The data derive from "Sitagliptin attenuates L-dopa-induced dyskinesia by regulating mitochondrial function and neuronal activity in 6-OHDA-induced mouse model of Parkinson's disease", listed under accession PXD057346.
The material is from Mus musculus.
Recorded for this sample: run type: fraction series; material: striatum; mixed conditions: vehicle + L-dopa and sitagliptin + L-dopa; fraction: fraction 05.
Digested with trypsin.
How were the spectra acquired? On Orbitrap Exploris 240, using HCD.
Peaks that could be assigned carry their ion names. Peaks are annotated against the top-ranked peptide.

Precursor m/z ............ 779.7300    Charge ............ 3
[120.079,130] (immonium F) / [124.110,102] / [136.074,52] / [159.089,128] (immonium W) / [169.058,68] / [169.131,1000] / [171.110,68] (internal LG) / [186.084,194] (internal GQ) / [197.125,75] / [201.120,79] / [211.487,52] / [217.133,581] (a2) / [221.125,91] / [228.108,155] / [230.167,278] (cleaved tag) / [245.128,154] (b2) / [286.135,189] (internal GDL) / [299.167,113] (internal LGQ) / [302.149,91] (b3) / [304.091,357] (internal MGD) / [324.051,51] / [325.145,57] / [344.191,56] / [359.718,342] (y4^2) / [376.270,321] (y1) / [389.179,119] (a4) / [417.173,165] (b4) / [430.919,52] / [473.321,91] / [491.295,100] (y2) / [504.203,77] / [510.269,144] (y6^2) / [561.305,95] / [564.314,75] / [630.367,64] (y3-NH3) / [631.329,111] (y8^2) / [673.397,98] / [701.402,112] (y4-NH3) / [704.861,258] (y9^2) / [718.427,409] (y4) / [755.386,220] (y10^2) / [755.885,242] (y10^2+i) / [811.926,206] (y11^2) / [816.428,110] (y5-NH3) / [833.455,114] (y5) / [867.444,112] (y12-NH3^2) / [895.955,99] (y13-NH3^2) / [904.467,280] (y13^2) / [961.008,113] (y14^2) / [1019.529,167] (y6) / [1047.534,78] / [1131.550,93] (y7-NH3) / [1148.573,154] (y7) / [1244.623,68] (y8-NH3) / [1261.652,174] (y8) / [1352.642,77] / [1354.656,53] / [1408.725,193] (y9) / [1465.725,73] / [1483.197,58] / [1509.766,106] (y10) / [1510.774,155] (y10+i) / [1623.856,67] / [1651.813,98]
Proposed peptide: LMGDLGQLTFLEWDARDK[TMT6plex]
Certainty: confident
Other candidates: none in contention
Elemental formula: C102[13C]4H166N25[15N]O31S; Monoisotopic mass: 2336.2038 Da; Precursor mass error: -15.2 ppm; Matched intensity: 71%; Bonds covered: 14 of 17; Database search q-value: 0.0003; Taxon: Mus musculus; Observed mass: 2336.168 Da; Order not shown by the fragments: L1-M2, G6-Q7, A15-R16